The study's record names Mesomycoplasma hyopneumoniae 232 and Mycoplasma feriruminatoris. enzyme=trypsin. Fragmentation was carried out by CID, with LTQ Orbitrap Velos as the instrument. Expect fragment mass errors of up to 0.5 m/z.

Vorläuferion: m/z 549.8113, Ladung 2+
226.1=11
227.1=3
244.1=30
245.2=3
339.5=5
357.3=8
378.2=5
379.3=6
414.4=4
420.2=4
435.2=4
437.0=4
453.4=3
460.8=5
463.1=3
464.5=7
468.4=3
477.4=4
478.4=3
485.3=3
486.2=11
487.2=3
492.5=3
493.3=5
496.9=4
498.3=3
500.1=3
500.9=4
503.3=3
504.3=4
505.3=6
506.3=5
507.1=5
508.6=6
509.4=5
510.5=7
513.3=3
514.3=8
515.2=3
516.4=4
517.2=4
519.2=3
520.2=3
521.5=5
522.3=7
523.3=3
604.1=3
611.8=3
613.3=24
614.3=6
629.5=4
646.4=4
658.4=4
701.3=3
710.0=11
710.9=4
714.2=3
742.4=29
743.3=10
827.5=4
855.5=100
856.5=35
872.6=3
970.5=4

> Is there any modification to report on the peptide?
No modification to report.

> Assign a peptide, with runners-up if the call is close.
LLDRDEIPK (99%)

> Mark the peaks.
855.5: b7, 856.5: b7 isotope, 244.1: y2, 742.4: b6, 613.3: b5, 226.1: y2-H2O, 486.2: y4, 743.3: b6 isotope, 357.3: y3, 614.3: b5 isotope, 498.3: b4, 487.2: y4 isotope

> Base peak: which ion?
mz=855.5; ion=b7; description=the first 7 residues (LLDRDEI), charge 1+